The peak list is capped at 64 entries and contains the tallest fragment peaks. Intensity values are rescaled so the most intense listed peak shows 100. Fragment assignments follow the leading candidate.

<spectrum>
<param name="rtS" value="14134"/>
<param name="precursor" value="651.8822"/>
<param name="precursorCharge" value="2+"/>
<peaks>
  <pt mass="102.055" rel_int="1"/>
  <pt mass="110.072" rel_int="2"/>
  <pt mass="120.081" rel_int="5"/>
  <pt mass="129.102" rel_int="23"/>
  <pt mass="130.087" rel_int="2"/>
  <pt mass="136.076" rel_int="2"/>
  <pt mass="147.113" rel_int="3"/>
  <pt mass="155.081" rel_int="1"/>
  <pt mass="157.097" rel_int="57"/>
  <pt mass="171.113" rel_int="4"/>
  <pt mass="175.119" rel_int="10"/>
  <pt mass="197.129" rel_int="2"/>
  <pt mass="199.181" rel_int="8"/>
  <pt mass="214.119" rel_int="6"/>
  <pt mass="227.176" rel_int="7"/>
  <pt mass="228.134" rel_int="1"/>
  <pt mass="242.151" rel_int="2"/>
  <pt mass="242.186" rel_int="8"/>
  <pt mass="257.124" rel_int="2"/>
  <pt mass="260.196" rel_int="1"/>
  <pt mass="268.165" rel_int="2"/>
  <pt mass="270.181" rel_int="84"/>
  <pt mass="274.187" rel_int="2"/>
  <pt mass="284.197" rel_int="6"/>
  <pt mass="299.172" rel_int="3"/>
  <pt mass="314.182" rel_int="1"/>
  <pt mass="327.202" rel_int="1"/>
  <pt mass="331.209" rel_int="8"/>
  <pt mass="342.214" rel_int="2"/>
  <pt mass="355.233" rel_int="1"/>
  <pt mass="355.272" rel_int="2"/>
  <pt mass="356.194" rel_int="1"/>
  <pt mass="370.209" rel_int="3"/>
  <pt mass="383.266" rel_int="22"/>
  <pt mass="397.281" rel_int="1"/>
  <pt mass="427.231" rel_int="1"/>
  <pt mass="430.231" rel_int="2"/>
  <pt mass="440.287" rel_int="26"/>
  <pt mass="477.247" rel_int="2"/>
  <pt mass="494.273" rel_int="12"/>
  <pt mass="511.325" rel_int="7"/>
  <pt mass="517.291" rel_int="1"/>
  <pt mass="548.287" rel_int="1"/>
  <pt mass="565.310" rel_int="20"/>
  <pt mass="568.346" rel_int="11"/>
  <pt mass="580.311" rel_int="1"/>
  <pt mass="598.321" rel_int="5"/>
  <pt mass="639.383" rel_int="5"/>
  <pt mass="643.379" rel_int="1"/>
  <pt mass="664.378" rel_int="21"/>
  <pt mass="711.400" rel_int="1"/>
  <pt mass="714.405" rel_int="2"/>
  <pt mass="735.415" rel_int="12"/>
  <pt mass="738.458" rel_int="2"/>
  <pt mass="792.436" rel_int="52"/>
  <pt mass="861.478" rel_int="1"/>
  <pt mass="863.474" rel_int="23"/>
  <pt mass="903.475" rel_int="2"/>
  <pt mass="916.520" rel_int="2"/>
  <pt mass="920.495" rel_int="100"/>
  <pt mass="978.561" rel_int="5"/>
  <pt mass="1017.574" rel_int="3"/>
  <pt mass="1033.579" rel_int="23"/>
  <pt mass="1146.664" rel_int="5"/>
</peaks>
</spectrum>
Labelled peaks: 129.102 a1 | 136.076 Imm-Y | 157.097 b1 | 171.113 int(LG) | 175.119 y1 | 199.181 int(LL-CO) | 227.176 int(LL) | 228.134 int(GAV) | 242.151 int(LGA) | 242.186 a2 | 257.124 int(GAGA) | 270.181 b2 | 274.187 y2 | 284.197 int(LLG) | 299.172 int(LGAG) | 314.182 y3-NH3 | 331.209 y3 | 355.233 int(LLGA) | 355.272 a3 | 383.266 b3 | 440.287 b4 | 477.247 y4-NH3 | 494.273 y4 | 511.325 b5 | 517.291 y11^2 | 548.287 y5-NH3 | 565.310 y5 | 568.346 b6 | 639.383 b7 | 664.378 y6 | 735.415 y7 | 738.458 b8 | 792.436 y8 | 863.474 y9 | 903.475 y10-NH3 | 920.495 y10 | 1033.579 y11 | 1146.664 y12
Likeliest peptide: [Carbamyl]-LLLGAGAVAYGVR, 99%
Modifications: carbamylation on the N-terminus; Formula: C59H99N17O16; Theoretical neutral mass: 1301.7456 Da; Error: +3.3 ppm; Share of listed intensity explained: 91%; Bonds covered: 12 of 12; Source protein: Prohibitin-2 (PHB2, Q99623); Position in protein: 25-37; Organism: Homo sapiens; Neutral mass: 1301.750 Da; Residues whose order the peaks leave open: none

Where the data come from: The analysed material came from Homo sapiens. Recorded for this sample: material: cell line; strain: SNU119. The digestion used trypsin. Precursor fragmentation: HCD.